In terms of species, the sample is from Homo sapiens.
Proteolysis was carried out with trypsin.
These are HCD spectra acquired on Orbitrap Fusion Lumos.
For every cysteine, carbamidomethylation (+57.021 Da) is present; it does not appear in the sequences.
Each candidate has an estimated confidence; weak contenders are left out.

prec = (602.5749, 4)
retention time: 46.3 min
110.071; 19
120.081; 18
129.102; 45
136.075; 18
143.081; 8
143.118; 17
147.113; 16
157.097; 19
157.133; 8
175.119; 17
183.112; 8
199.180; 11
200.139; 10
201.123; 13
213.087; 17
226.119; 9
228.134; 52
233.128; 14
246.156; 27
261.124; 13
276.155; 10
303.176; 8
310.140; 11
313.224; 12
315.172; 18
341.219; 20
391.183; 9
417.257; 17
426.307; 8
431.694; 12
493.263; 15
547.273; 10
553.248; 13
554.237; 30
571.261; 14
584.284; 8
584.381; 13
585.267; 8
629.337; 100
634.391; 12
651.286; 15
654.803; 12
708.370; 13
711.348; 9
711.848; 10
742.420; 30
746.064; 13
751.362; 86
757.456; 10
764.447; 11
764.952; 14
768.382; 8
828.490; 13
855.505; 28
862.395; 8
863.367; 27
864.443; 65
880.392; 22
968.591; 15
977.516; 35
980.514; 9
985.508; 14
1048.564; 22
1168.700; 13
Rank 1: QNGRDPPDPYVSLLLLPDKNR
Estimated confidence: 99%
Modifications: none | Chemical formula: C106H171N31O33 | Theoretical neutral mass: 2406.2656 Da | Precursor error: +2.0 ppm | Intensity explained: 39% | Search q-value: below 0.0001 | Taxon: Homo sapiens | Residues whose order the peaks leave open: Q1-D5, P6-D8, P9-Y10, S12-L13, P17-D18, K19-N20
Fragment annotation:
175.119 → y1
417.257 → y3
629.337 → y5
315.172 → y5(2+)
742.420 → y6
855.505 → y7
968.591 → y8
1168.700 → y10
634.391 → y11(2+)
764.447 → y13(2+)
571.261 → b5
880.392 → b8
553.248 → b5-H2O
554.237 → b5-NH3
651.286 → b6-NH3
863.367 → b8-NH3
431.694 → b8-H2O(2+)
654.803 → b12-H2O(2+)
711.348 → b13-H2O(2+)
768.382 → b14-NH3(2+)
310.140 → int(DPP)
136.075 → imm. Y
711.848 → b13-H2O(2+) isotope
764.952 → y13(2+) isotope